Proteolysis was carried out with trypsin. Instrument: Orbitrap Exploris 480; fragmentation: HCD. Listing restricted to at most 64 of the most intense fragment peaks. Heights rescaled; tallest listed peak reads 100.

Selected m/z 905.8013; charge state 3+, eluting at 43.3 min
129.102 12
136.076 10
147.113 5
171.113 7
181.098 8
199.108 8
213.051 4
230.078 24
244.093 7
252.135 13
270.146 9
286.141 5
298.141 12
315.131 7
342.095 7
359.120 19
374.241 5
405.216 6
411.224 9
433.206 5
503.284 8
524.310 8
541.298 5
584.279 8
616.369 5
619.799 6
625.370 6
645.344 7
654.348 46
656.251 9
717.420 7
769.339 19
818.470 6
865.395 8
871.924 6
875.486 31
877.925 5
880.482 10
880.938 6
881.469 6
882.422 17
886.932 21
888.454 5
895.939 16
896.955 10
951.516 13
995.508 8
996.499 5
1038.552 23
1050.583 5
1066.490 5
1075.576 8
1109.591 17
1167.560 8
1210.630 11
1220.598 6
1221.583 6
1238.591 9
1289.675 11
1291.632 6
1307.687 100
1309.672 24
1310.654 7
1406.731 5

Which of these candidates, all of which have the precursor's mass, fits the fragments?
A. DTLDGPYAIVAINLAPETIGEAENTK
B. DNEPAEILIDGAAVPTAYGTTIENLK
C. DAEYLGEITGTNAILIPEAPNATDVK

B, DNEPAEILIDGAAVPTAYGTTIENLK. Ion types: b and y; matched: 1 for A, 20 for B and 1 for C.

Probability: 0.99
Assignments: 129.102 (y1-H2O); 136.076 (imm(Y)); 147.113 (y1); 171.113 (int(AV)); 181.098 (int(PT-H2O)); 199.108 (int(PT)); 213.051 (b2-NH3); 230.078 (b2); 244.093 (int(NE)); 252.135 (int(PTA-H2O)); 270.146 (int(PTA)); 286.141 (int(IDG)); 298.141 (int(EPA)); 315.131 (int(DGAA)); 342.095 (b3-NH3); 359.120 (b3); 374.241 (y3); 411.224 (int(PAEI)); 433.206 (int(PTAY)); 503.284 (y4); 524.310 (int(PAEIL)); 616.369 (y5); 645.344 (y12-H2O^2); 654.348 (y12^2); 656.251 (b6); 717.420 (y6); 769.339 (b7); 818.470 (y7); 865.395 (b8-NH3); 875.486 (y8); 882.422 (b8); 995.508 (b9); 1038.552 (y9); 1109.591 (y10); 1167.560 (b11); 1210.630 (y11); 1238.591 (b12); 1289.675 (y12-H2O); 1291.632 (b13-H2O); 1307.687 (y12)